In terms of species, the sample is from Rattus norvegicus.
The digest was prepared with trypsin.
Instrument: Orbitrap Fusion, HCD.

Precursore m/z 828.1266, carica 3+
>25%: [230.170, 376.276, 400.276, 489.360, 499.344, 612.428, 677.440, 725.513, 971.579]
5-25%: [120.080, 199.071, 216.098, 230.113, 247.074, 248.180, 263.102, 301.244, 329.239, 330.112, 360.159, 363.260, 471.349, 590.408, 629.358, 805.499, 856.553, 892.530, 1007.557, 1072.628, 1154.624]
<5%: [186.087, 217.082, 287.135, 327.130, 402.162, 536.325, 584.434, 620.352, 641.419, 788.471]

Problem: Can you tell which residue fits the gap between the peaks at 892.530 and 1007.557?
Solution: The gap comes to 115.027. The residue that fits is aspartate (D), residue mass 115.027.

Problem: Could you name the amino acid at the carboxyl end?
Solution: Lysine, symbol K.

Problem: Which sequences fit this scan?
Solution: (+229.16)-VAVLLMDTQGAFDSQSTIK(+229.16)
ID confidence: 99%
Not ruled out: none close

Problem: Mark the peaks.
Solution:
y1	376.276
y2	489.360
y3	590.408
y4	677.440
y5	805.499
y6	892.530
y7	1007.557
y8	1154.624
b1	329.239
b2	400.276
b3	499.344
b4	612.428
b5	725.513
b6	856.553
b7	971.579
b8	1072.628
y5-NH3	788.471
a1	301.244
a3	471.349
a4	584.434
internal-QG	186.087
internal-DT-H2O	199.071
internal-SQ	216.098
internal-DT	217.082
internal-TQ	230.113
internal-MD	247.074
internal-FD	263.102
internal-TQG	287.135
internal-LMD	360.159
internal-DTQG	402.162
F immonium	120.080
intact tag	230.170

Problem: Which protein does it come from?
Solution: Atlastin GTPase 2 (Atl2, A0ABK0L7Q4), residues 167 to 185; it is shared, with other genes numbering 1.